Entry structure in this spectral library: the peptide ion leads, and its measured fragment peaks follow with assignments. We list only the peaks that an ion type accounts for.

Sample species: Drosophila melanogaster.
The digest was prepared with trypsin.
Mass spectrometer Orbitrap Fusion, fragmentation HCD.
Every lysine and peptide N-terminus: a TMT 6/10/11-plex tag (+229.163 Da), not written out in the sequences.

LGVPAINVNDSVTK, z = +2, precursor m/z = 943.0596
"663.422","100.0" [y4]
"400.274","98.0" [b2]
"499.343","96.1" [b3]
"230.170","76.8" [cleaved tag]
"471.348","65.6" [a3]
"376.275","30.8" [y1]
"477.322","27.8" [y2]
"1387.778","25.8" [y11 M+1]
"778.449","25.0" [y5]
"343.253","24.4" [b1]
"667.432","23.9" [b5]
"892.492","21.1" [y6]
"1386.774","19.4" [y11]
"1105.603","13.6" [y8]
"315.258","13.5" [a1]
"576.390","13.1" [y3]
"894.558","12.4" [b7]
"780.516","12.2" [b6]
"396.223","11.6" [int. PAIN]
"169.097","10.0" [int. PA]
"1223.699","9.8" [b10 M+1]
"1222.697","9.5" [b10]
"495.291","7.9" [int. PAINV]
"639.437","7.9" [a5]
"991.560","7.8" [y7]
"282.180","6.2" [int. PAI]
"752.521","6.0" [a6]
"1369.754","5.0" [y11-NH3]
"993.625","4.9" [b8]
"1219.691","4.8" [y9 M+1]
"934.554","4.4" [prec-NH3²⁺]
"1108.666","4.3" [b9 M+1]
"1107.670","4.2" [b9]
"1218.688","4.0" [y9]
"645.412","3.5" [y4-H2O]
"596.395","3.4" [b4]
"372.279","3.2" [a2]
"875.465","2.9" [y6-NH3]
"1289.724","2.8" [y10]
"609.334","2.7" [int. PAINVN]
"141.102","2.7" [int. PA-CO]
"459.311","2.6" [y2-H2O]
"761.423","2.6" [y5-NH3]
"866.564","2.6" [a7]
"1088.581","2.3" [y8-NH3]
"228.134","2.3" [int. IN]
"1310.731","2.3" [b11 M+1]
"760.439","2.1" [y5-H2O]
"214.118","2.0" [int. NV]
"874.481","1.9" [y6-H2O]
"268.165","1.9" [int. VPA]
"1087.588","1.7" [y8-H2O]
"1309.726","1.6" [b11]
"186.123","1.6" [int. NV-CO]
"1542.868","1.6" [y13]
"965.635","1.6" [a8]
"1205.669","1.6" [b10-NH3]
Match probability: 0.99

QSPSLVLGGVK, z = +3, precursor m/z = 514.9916
"589.385","100.0" [y4]
"742.428","94.6" [b5]
"376.275","51.8" [y1]
"629.344","44.5" [b4]
"841.496","43.4" [b6]
"532.364","33.9" [y3]
"611.333","31.3" [b4-H2O]
"714.433","27.9" [a5]
"702.469","27.4" [y5]
"230.170","22.0" [cleaved tag]
"445.259","15.9" [b2]
"475.343","11.4" [y2]
"358.228","8.6" [b1]
"813.501","8.2" [a6]
"724.417","8.0" [b5-H2O]
"601.349","4.5" [a4]
"171.112","3.3" [int. LG]
"185.164","3.3" [int. LV-CO]
"228.134","2.7" [int. LGG]
"801.539","2.3" [y6]
"213.159","2.0" [int. LV]
"417.265","1.9" [a2]
"427.249","1.8" [b2-H2O]
"1068.623","1.6" [b9]
"143.118","1.4" [int. LG-CO]
"330.232","1.3" [a1]
"571.375","1.2" [y4-H2O]
"270.180","1.0" [int. VLG]
Match probability: 0.99